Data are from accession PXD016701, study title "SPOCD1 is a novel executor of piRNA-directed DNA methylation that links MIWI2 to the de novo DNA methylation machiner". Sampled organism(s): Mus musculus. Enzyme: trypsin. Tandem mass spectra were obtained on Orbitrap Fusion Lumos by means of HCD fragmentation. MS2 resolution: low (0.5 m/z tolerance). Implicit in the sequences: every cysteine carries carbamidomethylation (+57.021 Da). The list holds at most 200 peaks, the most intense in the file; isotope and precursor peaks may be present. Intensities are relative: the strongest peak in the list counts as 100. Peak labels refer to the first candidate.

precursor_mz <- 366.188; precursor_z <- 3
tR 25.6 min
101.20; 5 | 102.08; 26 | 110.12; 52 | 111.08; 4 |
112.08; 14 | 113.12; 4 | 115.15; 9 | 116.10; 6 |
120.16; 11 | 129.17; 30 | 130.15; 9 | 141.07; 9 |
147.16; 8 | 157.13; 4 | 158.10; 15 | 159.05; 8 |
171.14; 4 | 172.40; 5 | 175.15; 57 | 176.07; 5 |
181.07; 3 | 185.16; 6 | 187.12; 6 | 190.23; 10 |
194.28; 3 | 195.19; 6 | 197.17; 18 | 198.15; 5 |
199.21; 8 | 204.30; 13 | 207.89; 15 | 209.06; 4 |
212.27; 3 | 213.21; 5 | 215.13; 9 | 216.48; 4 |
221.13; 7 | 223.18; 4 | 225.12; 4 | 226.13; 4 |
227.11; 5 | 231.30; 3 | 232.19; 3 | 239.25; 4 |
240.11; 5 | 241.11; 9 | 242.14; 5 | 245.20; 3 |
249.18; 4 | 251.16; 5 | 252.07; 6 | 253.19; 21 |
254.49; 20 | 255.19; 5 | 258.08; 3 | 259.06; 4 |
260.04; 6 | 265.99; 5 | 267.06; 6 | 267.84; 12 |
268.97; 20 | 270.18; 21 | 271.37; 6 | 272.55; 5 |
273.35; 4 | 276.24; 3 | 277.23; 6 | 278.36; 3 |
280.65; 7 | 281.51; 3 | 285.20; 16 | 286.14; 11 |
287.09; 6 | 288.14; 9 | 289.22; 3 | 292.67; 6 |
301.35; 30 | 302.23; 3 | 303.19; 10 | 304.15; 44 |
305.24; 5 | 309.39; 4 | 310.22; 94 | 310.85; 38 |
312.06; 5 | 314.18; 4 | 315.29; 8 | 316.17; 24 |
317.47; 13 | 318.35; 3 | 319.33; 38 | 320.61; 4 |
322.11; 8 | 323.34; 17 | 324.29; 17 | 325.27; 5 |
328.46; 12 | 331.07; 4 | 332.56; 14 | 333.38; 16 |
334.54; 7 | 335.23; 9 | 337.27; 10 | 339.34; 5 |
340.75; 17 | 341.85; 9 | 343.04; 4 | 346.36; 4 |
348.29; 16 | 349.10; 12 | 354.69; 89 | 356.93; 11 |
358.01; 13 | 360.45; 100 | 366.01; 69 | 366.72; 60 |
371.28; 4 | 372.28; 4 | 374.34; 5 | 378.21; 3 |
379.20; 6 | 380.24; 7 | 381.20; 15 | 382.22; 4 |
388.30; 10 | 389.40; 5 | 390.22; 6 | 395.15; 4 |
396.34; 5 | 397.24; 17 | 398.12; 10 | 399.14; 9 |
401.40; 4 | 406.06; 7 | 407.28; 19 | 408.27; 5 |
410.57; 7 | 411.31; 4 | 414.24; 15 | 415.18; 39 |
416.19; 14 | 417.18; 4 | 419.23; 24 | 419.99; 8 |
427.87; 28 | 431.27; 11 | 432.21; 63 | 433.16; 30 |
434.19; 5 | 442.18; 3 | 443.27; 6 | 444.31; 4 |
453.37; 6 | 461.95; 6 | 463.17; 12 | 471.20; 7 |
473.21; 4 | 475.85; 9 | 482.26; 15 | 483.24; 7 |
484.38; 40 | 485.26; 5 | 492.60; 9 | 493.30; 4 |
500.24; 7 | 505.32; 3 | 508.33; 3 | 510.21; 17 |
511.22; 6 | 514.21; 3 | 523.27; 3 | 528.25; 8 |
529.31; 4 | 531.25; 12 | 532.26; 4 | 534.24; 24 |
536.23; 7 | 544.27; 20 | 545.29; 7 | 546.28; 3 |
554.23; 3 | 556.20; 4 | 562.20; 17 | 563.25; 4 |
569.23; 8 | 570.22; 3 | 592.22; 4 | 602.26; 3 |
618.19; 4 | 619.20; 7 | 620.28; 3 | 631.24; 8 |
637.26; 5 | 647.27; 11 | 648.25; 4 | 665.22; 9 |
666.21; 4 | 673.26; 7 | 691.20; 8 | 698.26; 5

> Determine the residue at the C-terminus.
Arginine (R)

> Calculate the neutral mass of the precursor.
1095.542 Da, which is the difference m/z − 1.00728 multiplied by 3.

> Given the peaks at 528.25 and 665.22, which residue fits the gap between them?
Delta = 136.97; match: histidine (H) (residue mass 137.06).

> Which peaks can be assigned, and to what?
y1 +R at 175.15, y2 +E at 304.15, y3 +Q at 432.21, y4++ +H at 285.20, y6++ +RE at 427.87, y7++ +L at 484.38, b4 at 528.25, b5 +H at 665.22, b5++ at 333.38, b6++ +Q at 397.24, a1 at 102.08, a2 at 215.13, p-H2O+++ at 360.45, H immonium at 110.12, b4 isotope at 529.31, b5 isotope at 666.21

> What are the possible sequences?
ELREHQER
P(correct): 0.99

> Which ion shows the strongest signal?
Ion: p-H2O+++. m/z: 360.45. Corresponds to the whole peptide after loss of water.

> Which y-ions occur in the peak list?
y1, y2, y3, y4, y6 and y7.